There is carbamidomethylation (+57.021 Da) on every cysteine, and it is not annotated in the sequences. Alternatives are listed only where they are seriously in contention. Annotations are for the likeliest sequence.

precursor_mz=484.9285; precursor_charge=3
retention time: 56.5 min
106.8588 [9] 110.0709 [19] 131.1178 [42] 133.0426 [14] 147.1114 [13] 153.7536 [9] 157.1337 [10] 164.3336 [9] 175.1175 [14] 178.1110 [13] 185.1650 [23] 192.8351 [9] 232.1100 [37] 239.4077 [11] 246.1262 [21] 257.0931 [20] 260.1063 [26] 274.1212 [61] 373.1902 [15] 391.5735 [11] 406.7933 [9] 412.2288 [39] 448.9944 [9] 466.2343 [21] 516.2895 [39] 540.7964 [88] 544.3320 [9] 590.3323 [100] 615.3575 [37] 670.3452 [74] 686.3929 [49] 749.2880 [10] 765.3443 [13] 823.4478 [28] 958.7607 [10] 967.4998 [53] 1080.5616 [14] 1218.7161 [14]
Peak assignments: 175.12 (y1 +R) | 516.29 (y5) | 615.36 (y6 +V) | 686.39 (y7 +A) | 823.45 (y8 +H) | 412.23 (y8^2+) | 967.50 (y10 +GS) | 540.80 (y11^2+ +I) | 590.33 (y12^2+ +V) | 670.35 (y13^2+ +C) | 274.12 (b2 +LC) | 373.19 (b3 +V) | 246.13 (a2) | 232.11 (int. CV-CO) | 260.11 (int. CV) | 110.07 (imm(H)) | 133.04 (imm(C(cam)))
Likeliest peptide: LCVIGSHAVNGVAR, very strong, 99%
Modified residues: only the fixed ones | Theoretical neutral mass: 1451.7667 Da | Mass error: -2.1 ppm | Cleavages seen: 9 of 13 | Protein match: Glycogen phosphorylase, brain form (PYGB, P11216) | Residues: 445-458 | Residues the ladder does not order: G5-S6, N10-A13

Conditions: In terms of species, the sample is from Homo sapiens. The technique used to fragment the peptides was HCD.